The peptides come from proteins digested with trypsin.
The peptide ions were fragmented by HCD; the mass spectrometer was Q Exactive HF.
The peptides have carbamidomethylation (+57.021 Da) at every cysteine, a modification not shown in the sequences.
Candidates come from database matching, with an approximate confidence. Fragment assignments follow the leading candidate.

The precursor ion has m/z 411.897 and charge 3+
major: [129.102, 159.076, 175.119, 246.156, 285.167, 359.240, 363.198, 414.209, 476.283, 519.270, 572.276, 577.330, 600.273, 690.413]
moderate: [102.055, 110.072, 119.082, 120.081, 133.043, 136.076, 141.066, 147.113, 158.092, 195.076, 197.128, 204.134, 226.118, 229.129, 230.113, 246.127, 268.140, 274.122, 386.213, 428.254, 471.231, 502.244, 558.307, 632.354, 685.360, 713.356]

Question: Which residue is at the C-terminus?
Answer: R = arginine.

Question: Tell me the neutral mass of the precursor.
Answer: Neutral mass = 3 × (m/z − 1.00728) = 1232.669 Da.

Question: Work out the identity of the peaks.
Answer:
| m/z | ion |
|---|---|
| 158.092 | y1-NH3 |
| 175.119 | y1 |
| 230.113 | b2 |
| 363.198 | y3 |
| 476.283 | y4 |
| 558.307 | y10-NH3²⁺ |
| 577.330 | y5 |
| 690.413 | y6 |

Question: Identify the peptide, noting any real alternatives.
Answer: TQADKLTLTSR - 0.99

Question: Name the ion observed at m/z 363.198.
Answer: The peak at m/z 363.198 is the ion y3, which here means the last 3 residues (TSR), charge 1+.

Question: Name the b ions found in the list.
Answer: b2.